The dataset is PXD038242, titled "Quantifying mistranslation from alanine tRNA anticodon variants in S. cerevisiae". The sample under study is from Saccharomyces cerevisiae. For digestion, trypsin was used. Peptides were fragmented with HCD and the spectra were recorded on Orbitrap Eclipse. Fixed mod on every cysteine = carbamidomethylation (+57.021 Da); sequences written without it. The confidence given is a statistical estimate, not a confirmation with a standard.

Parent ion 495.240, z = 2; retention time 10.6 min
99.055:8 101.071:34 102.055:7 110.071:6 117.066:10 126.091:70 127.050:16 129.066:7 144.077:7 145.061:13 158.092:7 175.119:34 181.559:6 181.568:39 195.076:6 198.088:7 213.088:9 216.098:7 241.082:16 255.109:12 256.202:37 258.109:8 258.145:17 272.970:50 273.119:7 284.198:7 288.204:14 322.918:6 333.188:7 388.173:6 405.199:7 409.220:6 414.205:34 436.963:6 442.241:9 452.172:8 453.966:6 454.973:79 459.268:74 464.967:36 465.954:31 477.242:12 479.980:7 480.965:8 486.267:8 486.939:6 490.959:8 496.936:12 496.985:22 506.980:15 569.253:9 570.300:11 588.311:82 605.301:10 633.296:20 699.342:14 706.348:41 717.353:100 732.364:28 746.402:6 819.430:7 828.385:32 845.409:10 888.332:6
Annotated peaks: Imm-Q 101.071, Imm-E 102.055, a2+ 117.066, b2-H2O+ 127.050, b2+ 145.061, y1-NH3+ 158.092, y1+ 175.119, b3-H2O+ 255.109, b3+ 273.119, y2+ 288.204, y7-H2O++ 414.205, y4-NH3+ 442.241, y4+ 459.268, y5-H2O+ 570.300, y5+ 588.311, y6-H2O+ 699.342, y6+ 717.353, y7-NH3+ 828.385, y7+ 845.409
Leading candidate: GSQEEGNLR
How sure: 99%
Modified residues: none
Elemental formula: C38H64N14O17
Calculated mass: 988.4574 Da
Matched intensity: 42%
Protein: AP-3 complex subunit delta (APL5, Q08951)
Protein positions: 856-864
Precursor neutral mass: 988.465 Da